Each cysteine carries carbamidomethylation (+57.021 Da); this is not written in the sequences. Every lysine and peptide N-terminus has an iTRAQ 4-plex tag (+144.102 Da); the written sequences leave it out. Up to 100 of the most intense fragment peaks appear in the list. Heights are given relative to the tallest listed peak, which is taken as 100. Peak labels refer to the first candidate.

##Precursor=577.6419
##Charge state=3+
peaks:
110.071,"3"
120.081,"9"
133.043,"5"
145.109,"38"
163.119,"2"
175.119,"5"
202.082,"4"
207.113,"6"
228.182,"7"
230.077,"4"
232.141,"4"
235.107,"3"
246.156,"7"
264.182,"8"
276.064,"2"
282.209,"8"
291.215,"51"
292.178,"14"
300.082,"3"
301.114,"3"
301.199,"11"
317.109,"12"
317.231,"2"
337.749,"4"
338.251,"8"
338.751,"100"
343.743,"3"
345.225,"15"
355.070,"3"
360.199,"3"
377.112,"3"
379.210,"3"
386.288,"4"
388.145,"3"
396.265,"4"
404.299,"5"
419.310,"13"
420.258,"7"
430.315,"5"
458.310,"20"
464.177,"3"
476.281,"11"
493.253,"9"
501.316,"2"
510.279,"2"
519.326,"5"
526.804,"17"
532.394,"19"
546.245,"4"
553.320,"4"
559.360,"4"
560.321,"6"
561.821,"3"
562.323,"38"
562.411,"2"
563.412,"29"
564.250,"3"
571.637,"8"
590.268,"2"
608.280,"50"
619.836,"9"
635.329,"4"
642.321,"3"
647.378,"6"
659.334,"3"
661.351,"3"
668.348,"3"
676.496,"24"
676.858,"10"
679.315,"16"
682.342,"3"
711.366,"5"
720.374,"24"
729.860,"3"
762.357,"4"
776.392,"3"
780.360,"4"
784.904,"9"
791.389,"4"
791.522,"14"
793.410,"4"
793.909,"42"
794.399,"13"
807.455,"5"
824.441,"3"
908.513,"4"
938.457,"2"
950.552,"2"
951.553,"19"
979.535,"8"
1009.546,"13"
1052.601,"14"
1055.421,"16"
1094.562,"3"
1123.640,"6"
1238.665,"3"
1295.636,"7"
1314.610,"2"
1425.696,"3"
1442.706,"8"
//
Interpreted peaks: imm F 120.081, imm C(cam) 133.043, cleaved tag 145.109, internal SN 202.082, internal ND 230.077, a1+ 264.182, internal CD 276.064, y2++ 282.209, y1+ 291.215, b1+ 292.178, internal NDA 301.114, internal SND 317.109, y3++ 338.751, internal TCD 377.112, b2+ 379.210, internal IK 386.288, internal SNDA 388.145, y4++ 396.265, y5++ 476.281, b3+ 493.253, internal DIK 501.316, y6++ 526.804, y7-H2O++ 553.320, y7++ 562.323, y2+ 563.412, p-H2O+++ 571.637, b4-H2O+ 590.268, b4+ 608.280, y8++ 619.836, y9-NH3++ 668.348, y3+ 676.496, y9++ 676.858, b5+ 679.315, y10-H2O++ 711.366, y10++ 720.374, b6-H2O+ 762.357, b6+ 780.360, y4+ 791.522, y5+ 951.553, y6+ 1052.601, b8+ 1055.421, y7+ 1123.640, y8+ 1238.665
Suggested sequence: FSNDATCDIKK, 99%
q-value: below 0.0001 | Protein match: Pyruvate dehydrogenase E1 component subunit alpha, testis-specific form, mitochondrial (Pdha2, P35487) | Organism: Mus musculus | Residues the ladder does not order: none

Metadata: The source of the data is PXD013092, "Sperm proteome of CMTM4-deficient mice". The sample under study is from Mus musculus. Experimental condition: material: sperm; itraq mix: Cmtm4 knockout and wild type. Protease for the digest: trypsin. Instrument: Q Exactive.